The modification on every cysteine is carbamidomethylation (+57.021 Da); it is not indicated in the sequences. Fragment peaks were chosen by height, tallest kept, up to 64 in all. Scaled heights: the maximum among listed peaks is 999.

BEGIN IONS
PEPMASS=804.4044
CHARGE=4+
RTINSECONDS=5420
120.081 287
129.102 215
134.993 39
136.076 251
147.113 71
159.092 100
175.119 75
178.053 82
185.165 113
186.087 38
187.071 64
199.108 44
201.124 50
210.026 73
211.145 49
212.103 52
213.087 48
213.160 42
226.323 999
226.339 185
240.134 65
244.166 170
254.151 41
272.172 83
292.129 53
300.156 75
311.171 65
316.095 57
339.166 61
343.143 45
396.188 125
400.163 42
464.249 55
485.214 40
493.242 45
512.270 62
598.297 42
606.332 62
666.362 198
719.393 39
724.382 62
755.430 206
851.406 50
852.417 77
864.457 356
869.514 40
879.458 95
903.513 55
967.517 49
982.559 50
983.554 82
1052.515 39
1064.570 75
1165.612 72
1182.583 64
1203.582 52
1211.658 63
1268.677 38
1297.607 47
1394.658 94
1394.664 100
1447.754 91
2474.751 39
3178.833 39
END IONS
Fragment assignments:
147.113 y(1)
666.362 y(6)
864.457 y(8)
1064.570 y(10)
1165.612 y(11)
187.071 b(2)
300.156 b(3)
129.102 y(1)-H2O
120.081 imm F
Leading candidate: EGLLSMANAGPNTNGSQFFITTVPTPHLDGK
Posterior probability: 60%
Could also be: none
Precursor neutral mass: 3213.588 Da

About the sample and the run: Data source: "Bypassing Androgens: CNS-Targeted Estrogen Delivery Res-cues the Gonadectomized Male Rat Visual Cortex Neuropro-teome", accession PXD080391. Taxonomy: Rattus norvegicus. Visual cortex homogenized in 8 M urea, reduced, alkylated, trypsin digested, C18 cleanup; nanoLC on PepMap Neo C18 with Orbitrap Exploris 480, positive mode, DDA (90 min gradient) and DIA (60 min, variable 8 m/z windows). The sample was digested using trypsin. What were the spectra measured on? Orbitrap Exploris 480.